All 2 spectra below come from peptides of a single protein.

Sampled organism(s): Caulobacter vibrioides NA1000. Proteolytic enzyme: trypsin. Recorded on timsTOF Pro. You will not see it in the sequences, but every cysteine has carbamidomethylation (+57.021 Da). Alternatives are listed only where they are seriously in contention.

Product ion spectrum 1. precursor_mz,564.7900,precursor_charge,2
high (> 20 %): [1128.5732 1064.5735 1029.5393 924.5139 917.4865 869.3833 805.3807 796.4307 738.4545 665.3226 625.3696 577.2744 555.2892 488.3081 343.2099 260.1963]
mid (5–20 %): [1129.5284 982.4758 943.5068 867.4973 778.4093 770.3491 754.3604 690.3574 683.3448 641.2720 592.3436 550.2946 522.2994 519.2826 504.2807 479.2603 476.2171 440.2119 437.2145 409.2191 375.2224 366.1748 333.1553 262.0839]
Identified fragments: 260.20 (y2); 375.22 (y3); 488.31 (y4); 625.37 (y5); 738.45 (y6); 867.50 (y7); 924.51 (y8); 262.08 (b3); 641.27 (b6); 754.36 (b7); 869.38 (b8); 982.48 (b9); 440.21 (b5-CH4SO); 577.27 (b6-CH4SO); 690.36 (b7-CH4SO); 805.38 (b8-CH4SO); 1128.57 (precursor); 366.17 (int HLD); 437.21 (int GELH); 479.26 (int LHLD)
Call: GM(ox)GELHLDIK - 99%

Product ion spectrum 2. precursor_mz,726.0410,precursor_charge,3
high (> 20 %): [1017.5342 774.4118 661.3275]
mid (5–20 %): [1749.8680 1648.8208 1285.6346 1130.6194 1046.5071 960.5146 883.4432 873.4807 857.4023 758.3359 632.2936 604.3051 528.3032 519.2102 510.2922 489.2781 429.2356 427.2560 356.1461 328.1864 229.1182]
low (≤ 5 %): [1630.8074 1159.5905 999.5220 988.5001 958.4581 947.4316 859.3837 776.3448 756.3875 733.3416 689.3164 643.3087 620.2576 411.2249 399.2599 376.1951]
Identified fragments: 376.20 (y3); 489.28 (y4); 604.31 (y5); 661.33 (y6); 774.41 (y7); 873.48 (y8); 960.51 (y9); 1017.53 (y10); 1130.62 (y11); 1648.82 (y15); 1749.87 (y16); 229.12 (b2); 328.19 (b3); 427.26 (b4); 528.30 (b5); 883.44 (b8); 1046.51 (b9); 1159.59 (b10); 999.52 (y10-H2O); 1630.81 (y15-H2O); 510.29 (b5-H2O); 1285.63 (b12-H2O); 399.26 (a4); 356.15 (int PEE); 429.24 (int EVVT); 519.21 (int PEEY); 632.29 (int PEEYL); 689.32 (int PEEYLG)
Call: VEVVTPEEYLGSVIGDLNSR - 99%

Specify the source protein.
Elongation factor G (fusA, B8H414).

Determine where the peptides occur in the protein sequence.
GMGELHLDIK (453-462), VEVVTPEEYLGSVIGDLNSR (608-627).

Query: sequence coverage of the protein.
Coverage: 30 of 692 residues, 4%.